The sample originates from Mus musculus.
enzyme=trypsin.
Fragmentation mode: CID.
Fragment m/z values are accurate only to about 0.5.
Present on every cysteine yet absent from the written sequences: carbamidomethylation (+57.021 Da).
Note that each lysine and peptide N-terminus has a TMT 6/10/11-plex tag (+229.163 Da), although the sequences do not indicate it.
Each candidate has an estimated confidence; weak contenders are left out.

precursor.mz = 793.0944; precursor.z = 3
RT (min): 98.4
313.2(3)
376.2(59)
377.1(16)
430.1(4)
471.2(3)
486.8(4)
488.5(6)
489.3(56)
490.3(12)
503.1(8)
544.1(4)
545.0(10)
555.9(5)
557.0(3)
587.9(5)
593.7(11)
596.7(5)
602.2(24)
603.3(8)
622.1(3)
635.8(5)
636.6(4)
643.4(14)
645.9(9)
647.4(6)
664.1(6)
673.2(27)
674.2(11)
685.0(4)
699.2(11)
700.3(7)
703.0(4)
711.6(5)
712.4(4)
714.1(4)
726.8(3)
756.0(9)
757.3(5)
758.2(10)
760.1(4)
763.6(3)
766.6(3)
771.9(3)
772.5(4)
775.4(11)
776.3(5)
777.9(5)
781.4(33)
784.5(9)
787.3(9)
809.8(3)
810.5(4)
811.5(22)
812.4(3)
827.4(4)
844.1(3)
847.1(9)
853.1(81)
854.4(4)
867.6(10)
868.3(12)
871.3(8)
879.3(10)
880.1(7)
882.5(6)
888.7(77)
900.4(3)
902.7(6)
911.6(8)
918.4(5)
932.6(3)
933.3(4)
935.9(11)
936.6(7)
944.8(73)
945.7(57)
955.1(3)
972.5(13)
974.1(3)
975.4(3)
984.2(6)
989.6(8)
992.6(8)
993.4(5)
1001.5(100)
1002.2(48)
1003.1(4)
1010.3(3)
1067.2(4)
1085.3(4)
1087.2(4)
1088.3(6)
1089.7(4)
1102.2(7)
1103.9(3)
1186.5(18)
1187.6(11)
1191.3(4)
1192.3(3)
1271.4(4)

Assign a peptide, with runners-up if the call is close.
CLPVCIDVGTDNMALLK (confident, 99%)

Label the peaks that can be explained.
y1 +K = 376.2, y2 +L = 489.3, y3 +L = 602.2, y6 +NMA = 918.4, y10 2+ = 645.9, b2 +CL = 503.1, b4 +PV = 699.2, b6 +CI = 972.5, b8 +DV = 1186.5, b8 2+ = 593.7, b13 2+ = 853.1, b14 2+ +A = 888.7, b15 2+ +L = 944.8, b16 2+ +L = 1001.5, b14-H2O 2+ = 879.3, b15-H2O 2+ = 935.9, b16-H2O 2+ = 992.6, b10 2+ or y4 = 673.2, y1 M+1 = 377.1, y2 M+1 = 490.3, y3 M+1 = 603.3, b8 M+1 = 1187.6

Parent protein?
NAD-dependent malic enzyme, mitochondrial (Me2, Q99KE1), residues 198 to 214.

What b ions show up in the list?
b2, b4, b6, b8, b13, b14, b15 and b16.

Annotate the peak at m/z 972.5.
At m/z 972.5 the ion is b6, which denotes the first 6 residues (CLPVCI), charge 1+.

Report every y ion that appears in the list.
y1, y2, y3, y6 and y10.